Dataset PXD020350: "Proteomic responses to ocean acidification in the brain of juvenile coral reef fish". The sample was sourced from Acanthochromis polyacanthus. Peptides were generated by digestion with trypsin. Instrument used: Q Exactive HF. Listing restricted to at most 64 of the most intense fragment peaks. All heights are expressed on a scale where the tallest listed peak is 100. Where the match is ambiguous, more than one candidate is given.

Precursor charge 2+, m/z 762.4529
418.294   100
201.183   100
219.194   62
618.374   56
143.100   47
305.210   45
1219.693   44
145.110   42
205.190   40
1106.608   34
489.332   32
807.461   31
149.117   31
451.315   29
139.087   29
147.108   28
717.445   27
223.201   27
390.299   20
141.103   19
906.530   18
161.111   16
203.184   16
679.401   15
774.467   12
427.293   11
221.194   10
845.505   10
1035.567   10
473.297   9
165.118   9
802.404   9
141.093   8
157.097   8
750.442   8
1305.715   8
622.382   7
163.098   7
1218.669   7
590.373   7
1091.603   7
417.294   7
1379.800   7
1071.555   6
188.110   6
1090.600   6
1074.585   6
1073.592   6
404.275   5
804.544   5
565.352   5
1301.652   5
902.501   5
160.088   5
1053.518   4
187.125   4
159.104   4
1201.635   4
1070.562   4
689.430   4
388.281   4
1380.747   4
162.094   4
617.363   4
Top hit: [iTRAQ8plex]-IAEVGAGGNK[iTRAQ8plex] - almost certain
Modifications: an iTRAQ 8-plex tag on the N-terminus and an iTRAQ 8-plex tag on K10
Chemical formula: C52[13C]14H114N18[15N]2O20
Theoretical neutral mass: 1522.8929 Da
Precursor mass error: -1.1 ppm
Measured neutral mass: 1522.891 Da
Order not shown by the fragments: none
Ions assigned: 305.210 = whole tag | 390.299 = a1 | 418.294 = b1 | 451.315 = y1 | 489.332 = b2 | 565.352 = y2 | 590.373 = a3 | 618.374 = b3 | 622.382 = y3 | 679.401 = y4 | 717.445 = b4 | 750.442 = y5 | 774.467 = b5 | 807.461 = y6 | 845.505 = b6 | 906.530 = y7 | 1035.567 = y8 | 1073.592 = b9 | 1106.608 = y9